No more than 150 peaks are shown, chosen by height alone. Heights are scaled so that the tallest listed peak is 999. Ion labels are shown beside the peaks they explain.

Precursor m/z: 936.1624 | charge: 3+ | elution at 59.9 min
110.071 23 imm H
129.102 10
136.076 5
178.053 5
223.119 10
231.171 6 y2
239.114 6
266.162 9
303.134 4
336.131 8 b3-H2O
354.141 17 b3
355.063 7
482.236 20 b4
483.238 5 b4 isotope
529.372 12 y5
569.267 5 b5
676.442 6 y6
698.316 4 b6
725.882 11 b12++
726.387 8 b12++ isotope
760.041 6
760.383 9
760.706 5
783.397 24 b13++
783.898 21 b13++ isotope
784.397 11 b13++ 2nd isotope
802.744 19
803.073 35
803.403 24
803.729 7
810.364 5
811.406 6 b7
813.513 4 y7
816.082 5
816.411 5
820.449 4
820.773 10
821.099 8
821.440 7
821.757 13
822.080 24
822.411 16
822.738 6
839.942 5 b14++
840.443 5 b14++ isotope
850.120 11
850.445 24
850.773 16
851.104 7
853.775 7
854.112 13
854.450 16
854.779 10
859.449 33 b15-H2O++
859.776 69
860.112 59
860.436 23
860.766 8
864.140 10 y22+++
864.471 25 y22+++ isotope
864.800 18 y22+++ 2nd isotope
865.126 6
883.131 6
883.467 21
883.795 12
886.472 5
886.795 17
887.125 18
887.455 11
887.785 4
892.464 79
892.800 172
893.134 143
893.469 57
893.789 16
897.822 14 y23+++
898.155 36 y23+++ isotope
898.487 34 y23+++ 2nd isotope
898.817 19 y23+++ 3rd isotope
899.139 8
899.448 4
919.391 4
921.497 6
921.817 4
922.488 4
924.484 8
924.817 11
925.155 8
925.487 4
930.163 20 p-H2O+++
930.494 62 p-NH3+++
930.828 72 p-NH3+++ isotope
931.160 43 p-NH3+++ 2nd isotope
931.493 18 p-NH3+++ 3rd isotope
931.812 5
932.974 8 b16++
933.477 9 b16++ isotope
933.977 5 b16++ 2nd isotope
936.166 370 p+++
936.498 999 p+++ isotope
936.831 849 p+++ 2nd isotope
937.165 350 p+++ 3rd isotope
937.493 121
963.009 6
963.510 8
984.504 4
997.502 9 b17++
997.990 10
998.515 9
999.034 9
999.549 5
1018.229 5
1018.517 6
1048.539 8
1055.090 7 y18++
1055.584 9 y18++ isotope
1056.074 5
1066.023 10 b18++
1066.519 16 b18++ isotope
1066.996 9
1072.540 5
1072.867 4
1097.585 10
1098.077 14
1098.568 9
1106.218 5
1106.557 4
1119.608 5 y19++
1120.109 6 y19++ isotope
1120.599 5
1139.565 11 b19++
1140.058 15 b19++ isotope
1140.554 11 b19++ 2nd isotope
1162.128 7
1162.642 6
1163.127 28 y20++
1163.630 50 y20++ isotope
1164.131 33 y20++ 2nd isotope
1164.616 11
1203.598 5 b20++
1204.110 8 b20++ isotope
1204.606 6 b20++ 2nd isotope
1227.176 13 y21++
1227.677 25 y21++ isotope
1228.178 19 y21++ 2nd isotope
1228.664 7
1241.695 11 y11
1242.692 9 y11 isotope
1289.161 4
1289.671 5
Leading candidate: DTHKSEIAHRFKDLGEEHFKGLVL
Estimated confidence: near certain
Mods: none
Elemental formula: C126H196N36O37
Monoisotopic mass: 2805.4562 Da
Error: +3.3 ppm
Backbone bonds with an ion: 16 of 23
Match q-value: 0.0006
Protein match: Albumin (ALB, P02769)
Residues: 25-48

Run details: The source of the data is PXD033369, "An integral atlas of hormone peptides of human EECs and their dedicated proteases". Species of origin: Homo sapiens. Sample details: genotype: CPE knockout. Enzyme field: none; sample not digested. MS instrument: Orbitrap Exploris 480.